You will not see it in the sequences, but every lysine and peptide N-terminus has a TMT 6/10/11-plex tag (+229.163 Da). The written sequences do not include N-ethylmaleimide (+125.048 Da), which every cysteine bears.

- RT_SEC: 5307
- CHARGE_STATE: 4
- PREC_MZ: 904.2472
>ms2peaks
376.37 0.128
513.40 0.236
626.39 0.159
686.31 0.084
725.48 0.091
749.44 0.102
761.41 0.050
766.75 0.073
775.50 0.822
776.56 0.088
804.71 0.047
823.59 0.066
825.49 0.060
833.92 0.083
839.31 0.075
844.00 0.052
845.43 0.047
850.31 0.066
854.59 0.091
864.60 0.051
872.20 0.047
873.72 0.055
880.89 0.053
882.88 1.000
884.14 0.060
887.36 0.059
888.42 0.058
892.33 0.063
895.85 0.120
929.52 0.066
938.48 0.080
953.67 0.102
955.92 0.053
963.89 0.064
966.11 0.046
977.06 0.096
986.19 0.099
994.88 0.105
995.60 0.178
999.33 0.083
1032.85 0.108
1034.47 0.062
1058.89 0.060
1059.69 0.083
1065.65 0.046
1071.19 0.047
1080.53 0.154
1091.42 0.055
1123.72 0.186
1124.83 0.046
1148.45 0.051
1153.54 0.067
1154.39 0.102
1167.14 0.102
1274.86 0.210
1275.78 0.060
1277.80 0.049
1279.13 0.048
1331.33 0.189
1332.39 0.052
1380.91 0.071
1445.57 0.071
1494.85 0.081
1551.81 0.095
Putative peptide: ICDFSNASKPQTIQESTGGIVEVLHK, 0.99
PTMs: only the fixed ones
Formula: C151[13C]12H264N37[15N]3O49S
Calculated mass: 3612.9430 Da
Error: +4.6 ppm
Intensity explained: 48%
Backbone bonds with an ion: 15 of 25
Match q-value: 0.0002
Taxon: Mus musculus
Observed mass: 3612.960 Da
Residues the ladder does not order: I1-D3, F4-N6, A7-K9, P10-T12, E15-S16, T17-G18
Fragment matches: y1 at 376.37, y2 at 513.40, y3 at 626.39, y4 at 725.48, y5 at 854.59, y6 at 953.67, y8 at 1123.72, y12^2 at 749.44, y23^3 at 977.06, b3 at 686.31, b6 at 1034.47, b9^2 at 775.50, b12^2 at 938.48, b13^2 at 994.88, b16^2 at 1167.14, b19^2 at 1274.86, b20^2 at 1331.33, b21^2 at 1380.91, b23^2 at 1494.85, b24^2 at 1551.81, b25^3 at 1080.53, b13-18^2 at 986.19, y8 iso1 at 1124.83

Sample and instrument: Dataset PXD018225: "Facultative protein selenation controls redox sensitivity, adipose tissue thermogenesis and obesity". The biological material was derived from Mus musculus. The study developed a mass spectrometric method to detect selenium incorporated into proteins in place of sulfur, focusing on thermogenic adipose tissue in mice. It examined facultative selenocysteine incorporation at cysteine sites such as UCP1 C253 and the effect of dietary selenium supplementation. enzyme=trypsin. The measurements used LTQ Orbitrap Velos as the mass spectrometer and CID for fragmentation. Fragment m/z values are accurate only to about 0.5.